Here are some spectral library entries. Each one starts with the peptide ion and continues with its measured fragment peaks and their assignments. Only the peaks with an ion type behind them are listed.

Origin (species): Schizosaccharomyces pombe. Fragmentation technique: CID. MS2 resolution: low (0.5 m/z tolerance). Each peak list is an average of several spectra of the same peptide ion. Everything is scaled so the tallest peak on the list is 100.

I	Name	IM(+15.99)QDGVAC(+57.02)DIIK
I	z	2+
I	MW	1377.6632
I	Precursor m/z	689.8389
 mass/charge       height   Annotation
      488.30           13           y4
      504.30           20           b4
      550.90           10    y10-18^2+
      633.40           23       y11^2+
      648.30           49           y5
      660.30           28           b6
      680.70          100 precursor-18^2+
      719.40           98           y6
      720.40           24      y6 iso1
      731.30            7           b7
      818.40           13           y7
      875.40           62           y8
      876.40           20      y8 iso1
      990.40           35           y9
      991.50           12      y9 iso1
     1100.50           14       y10-18
     1118.50           66          y10
     1119.60           34     y10 iso1
     1232.60           15          b11
     1233.70            9     b11 iso1
$$$$
Confidence: 0.99

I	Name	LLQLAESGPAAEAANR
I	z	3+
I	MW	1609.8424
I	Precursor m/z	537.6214
 mass/charge       height   Annotation
      289.30           19           y2
      355.40           21           b3
      360.20           56           y3
      428.70           36        y9^2+
      450.30           51        b4-18
      472.30           95       y10^2+
      522.40           36        b5-17
      526.30           76       b11^2+
      560.40           78           y5
      572.30           16       y12^2+
      591.00           27       b12^2+
      620.10           16    y13-18^2+
      626.20           91       b13^2+
      631.20           72           y6
      668.50          100           b6
      737.50           16        b7-18
      755.60           25           b7
$$$$
Confidence: 0.99